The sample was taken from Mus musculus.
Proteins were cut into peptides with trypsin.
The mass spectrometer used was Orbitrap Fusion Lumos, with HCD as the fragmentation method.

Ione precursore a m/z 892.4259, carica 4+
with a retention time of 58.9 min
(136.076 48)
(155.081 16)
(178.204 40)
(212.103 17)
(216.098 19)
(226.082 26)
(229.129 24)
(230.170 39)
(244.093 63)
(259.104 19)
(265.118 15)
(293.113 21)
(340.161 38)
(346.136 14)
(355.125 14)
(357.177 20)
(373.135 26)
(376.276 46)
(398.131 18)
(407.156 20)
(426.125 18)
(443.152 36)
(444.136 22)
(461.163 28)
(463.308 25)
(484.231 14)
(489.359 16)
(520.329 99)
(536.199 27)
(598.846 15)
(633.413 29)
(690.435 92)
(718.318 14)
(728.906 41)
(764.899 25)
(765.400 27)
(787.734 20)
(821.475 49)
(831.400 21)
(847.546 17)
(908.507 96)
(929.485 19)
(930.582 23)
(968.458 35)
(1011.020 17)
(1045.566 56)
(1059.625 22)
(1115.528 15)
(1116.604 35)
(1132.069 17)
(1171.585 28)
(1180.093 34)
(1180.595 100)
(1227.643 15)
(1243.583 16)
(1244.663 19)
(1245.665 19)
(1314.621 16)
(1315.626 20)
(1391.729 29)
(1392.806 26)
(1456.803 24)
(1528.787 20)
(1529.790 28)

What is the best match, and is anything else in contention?
SGNSDVYENEIPGGQYTNLHFQAHSMGLGSK[+229.1629] (99%)

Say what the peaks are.
immonium Y 136.08; int. PG 155.08; int. PGG 212.10; int. TN 216.10; int. EN-H2O 226.08; intact tag 230.17; int. EN 244.09; b3 259.10; int. YT 265.12; int. YE 293.11; int. PGGQ 340.16; b4 346.14; int. ENE-H2O 355.13; int. NEI 357.18; int. ENE 373.14; y1 376.28; int. YEN 407.16; b5-H2O 443.15; b5-NH3 444.14; b5 461.16; y2 463.31; int. HFQA 484.23; y3 520.33; int. YENE 536.20; y4 633.41; y5 690.44; y12^2 764.90; y12^2 13C 765.40; y6 821.48; y7 908.51; y8 1045.57; y9 1116.60; y20-NH3^2 1171.59; y20^2 1180.09; y10-NH3 1227.64; y10 1244.66; y10 13C 1245.67; y11 1391.73; y12 1528.79; y12 13C 1529.79

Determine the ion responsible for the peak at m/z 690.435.
The ion at m/z 690.435 is y5, corresponding to the last 5 residues (GLGSK), charge 1+.